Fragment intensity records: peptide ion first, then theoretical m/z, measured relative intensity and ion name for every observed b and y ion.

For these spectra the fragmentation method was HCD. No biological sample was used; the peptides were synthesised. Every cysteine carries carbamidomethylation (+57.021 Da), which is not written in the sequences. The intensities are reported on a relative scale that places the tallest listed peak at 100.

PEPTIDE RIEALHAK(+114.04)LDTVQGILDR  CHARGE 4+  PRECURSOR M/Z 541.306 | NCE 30
[
* [573.336,100] [y5]
* [701.394,67] [y6]
* [681.878,47] [b11 2+]
* [403.230,41] [y3]
* [731.412,33] [b12 2+]
* [631.354,22] [b10 2+]
* [175.119,17] [y1]
* [583.356,14] [b5]
* [290.146,13] [y2]
* [516.314,13] [y4]
* [517.299,11] [b8 2+]
* [454.921,10] [b11 3+]
* [573.841,10] [b9 2+]
* [360.711,9] [b6 2+]
* [720.415,9] [b6]
* [823.952,9] [b14 2+]
* [351.201,7] [y6 2+]
* [791.452,7] [b7]
* [396.230,4] [b7 2+]
* [470.272,4] [b4]
* [487.944,4] [b12 3+]
* [686.383,4] [y11 2+]
* [457.925,3] [y11 3+]
* [795.442,3] [b13 2+]
* [258.661,2] [y4 2+]
* [399.235,2] [b3]
* [421.239,2] [b10 3+]
* [530.630,2] [b13 3+]
* [549.637,2] [b14 3+]
* [800.462,2] [y7]
* [400.735,1] [y7 2+]
]

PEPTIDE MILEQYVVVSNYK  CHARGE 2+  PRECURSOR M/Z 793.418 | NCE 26
[
* [245.132,100] [b2]
* [1341.705,81] [y11]
* [971.520,80] [y8]
* [1228.621,73] [y10]
* [1099.578,67] [y9]
* [709.388,65] [y6]
* [511.251,64] [y4]
* [808.456,56] [y7]
* [610.320,46] [y5]
* [358.216,29] [b3]
* [487.258,21] [b4]
* [778.380,15] [b6]
* [424.219,14] [y3]
* [615.317,12] [b5]
* [310.176,11] [y2]
* [671.356,11] [y11 2+]
* [877.449,8] [b7]
* [976.517,8] [b8]
* [550.293,7] [y9 2+]
* [147.113,6] [y1]
* [1454.789,4] [y12]
* [1075.586,2] [b9]
]

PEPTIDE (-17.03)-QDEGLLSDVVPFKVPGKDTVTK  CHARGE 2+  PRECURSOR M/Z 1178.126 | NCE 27
[
* [1316.757,100] [y12]
* [845.473,81] [y8]
* [639.298,75] [b6]
* [526.214,70] [b5]
* [940.426,32] [b9]
* [757.951,27] [y14 2+]
* [1510.779,27] [b14]
* [841.357,26] [b8]
* [413.130,21] [b4]
* [448.277,20] [y4]
* [658.882,19] [y12 2+]
* [1065.096,19] [y20 2+]
* [726.330,18] [b7]
* [944.541,18] [y9]
* [1415.826,16] [y13]
* [1039.494,12] [b10]
* [858.980,10] [y16 2+]
* [915.522,10] [y17 2+]
* [248.160,8] [y2]
* [563.304,8] [y5]
* [1000.575,8] [y19 2+]
* [1072.636,7] [y10]
* [1716.953,7] [y16]
* [815.464,6] [y15 2+]
* [347.229,4] [y3]
* [1054.549,4] [b20 2+]
* [1219.704,4] [y11]
* [1514.894,4] [y14]
* [1629.921,4] [y15]
* [1907.975,4] [b18]
* [1105.073,3] [b21 2+]
* [691.398,2] [y6]
* [748.420,2] [y7]
* [972.064,2] [y18 2+]
* [1005.015,2] [b19 2+]
* [1792.948,2] [b17]
* [1830.037,2] [y17]
* [147.113,1] [y1]
* [1136.547,1] [b11]
* [1607.832,1] [b15]
]

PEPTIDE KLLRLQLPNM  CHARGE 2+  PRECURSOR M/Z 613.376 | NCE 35
[
* [361.154,100] [y3]
* [865.598,63] [b7]
* [752.514,28] [b6]
* [264.101,24] [y2]
* [433.303,22] [b7 2+]
* [481.829,16] [b8 2+]
* [538.851,16] [b9 2+]
* [984.566,14] [y8]
* [150.058,10] [y1]
* [474.238,10] [y4]
* [1097.650,9] [y9]
* [376.761,7] [b6 2+]
* [511.371,6] [b4]
* [1076.694,6] [b9]
* [871.482,4] [y7]
* [242.186,3] [b2]
* [355.270,2] [b3]
]

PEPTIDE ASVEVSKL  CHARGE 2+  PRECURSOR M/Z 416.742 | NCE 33
[
* [347.229,100] [y3]
* [575.340,96] [y5]
* [260.197,74] [y2]
* [446.297,73] [y4]
* [159.076,51] [b2]
* [674.408,26] [y6]
* [132.102,22] [y1]
* [761.440,16] [y7]
* [387.187,8] [b4]
* [258.145,6] [b3]
* [337.708,4] [y6 2+]
]

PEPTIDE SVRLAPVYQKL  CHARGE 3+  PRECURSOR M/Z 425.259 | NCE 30
[
* [527.330,100] [b5]
* [312.695,54] [b6 2+]
* [260.197,42] [y2]
* [551.319,33] [y4]
* [374.224,14] [y6 2+]
* [456.293,13] [b4]
* [343.209,12] [b3]
* [723.451,12] [b7]
* [264.169,11] [b5 2+]
* [650.387,9] [y5]
* [388.255,8] [y3]
* [747.440,7] [y6]
* [132.102,5] [y1]
* [276.163,4] [y4 2+]
* [362.229,2] [b7 2+]
* [172.108,1] [b3 2+]
* [187.108,1] [b2]
* [466.284,1] [y8 2+]
* [544.335,1] [y9 2+]
* [624.383,1] [b6]
]

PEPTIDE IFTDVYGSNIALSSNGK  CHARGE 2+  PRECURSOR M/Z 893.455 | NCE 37
[
* [492.241,100] [y5]
* [261.160,74] [b2]
* [676.362,57] [y7]
* [605.325,51] [y6]
* [405.209,43] [y4]
* [1047.543,32] [y11]
* [204.134,29] [y2]
* [318.177,29] [y3]
* [1210.606,25] [y12]
* [477.234,22] [b4]
* [147.113,11] [y1]
* [789.446,11] [y8]
* [990.521,10] [y10]
* [903.489,9] [y9]
* [362.207,8] [b3]
]

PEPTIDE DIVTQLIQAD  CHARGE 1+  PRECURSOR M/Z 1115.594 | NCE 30
[
* [670.377,100] [b6]
* [328.187,70] [b3]
* [557.293,57] [b5]
* [229.118,54] [b2]
* [429.234,34] [b4]
* [783.461,12] [b7]
* [333.140,11] [y3]
* [982.557,7] [b9]
* [134.045,6] [y1]
]